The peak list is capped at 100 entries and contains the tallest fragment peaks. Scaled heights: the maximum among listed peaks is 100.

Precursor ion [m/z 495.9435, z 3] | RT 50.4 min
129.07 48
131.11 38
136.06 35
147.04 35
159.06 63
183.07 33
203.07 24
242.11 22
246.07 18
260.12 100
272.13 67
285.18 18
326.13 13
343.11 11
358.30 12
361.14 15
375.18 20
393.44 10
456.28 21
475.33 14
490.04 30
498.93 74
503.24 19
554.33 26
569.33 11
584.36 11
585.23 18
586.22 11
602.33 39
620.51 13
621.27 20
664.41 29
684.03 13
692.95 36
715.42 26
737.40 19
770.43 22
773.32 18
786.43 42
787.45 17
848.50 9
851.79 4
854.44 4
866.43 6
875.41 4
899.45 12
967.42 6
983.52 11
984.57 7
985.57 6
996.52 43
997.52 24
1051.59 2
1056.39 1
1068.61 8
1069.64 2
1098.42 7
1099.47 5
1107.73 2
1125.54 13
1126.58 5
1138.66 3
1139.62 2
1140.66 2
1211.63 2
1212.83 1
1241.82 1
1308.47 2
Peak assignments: 147.04 (y1 +K), 260.12 (y2 +L), 375.18 (y3 +D), 503.24 (y4 +K), 602.33 (y5 +V), 715.42 (y6 +L), 358.30 (y6++), 786.43 (y7 +A), 899.45 (y8 +L), 996.52 (y9 +P), 498.93 (y9++), 1125.54 (y10 +E), 621.27 (y11++ +D), 664.41 (y12++ +S), 692.95 (y13++ +G), 159.06 (b2 +TG), 246.07 (b3 +S), 361.14 (b4 +D), 983.52 (b10), 129.07 (y1-H2O), 242.11 (y2-H2O), 584.36 (y5-H2O), 585.23 (y5-NH3), 1107.73 (y10-H2O), 554.33 (y10-H2O++), 684.03 (y13-H2O++), 343.11 (b4-H2O), 866.43 (b9-H2O), 131.11 (a2), 787.45 (y7 M+1), 984.57 (b10 M+1), 997.52 (y9 M+1), 1126.58 (y10 M+1)
Candidate: TGSDEPLALVKDLK
Assignment confidence: 99%
Runners-up: none in contention
Error: +0.0 ppm
Matched intensity: 67%
Bond coverage: 13 of 13
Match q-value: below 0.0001
Neutral mass: 1484.809 Da
Residues the ladder does not order: none

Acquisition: Digestion enzyme: trypsin. Note that the data were acquired on Orbitrap Fusion with HCD fragmentation. Fragments were measured at unit resolution, so match them within 0.5 m/z.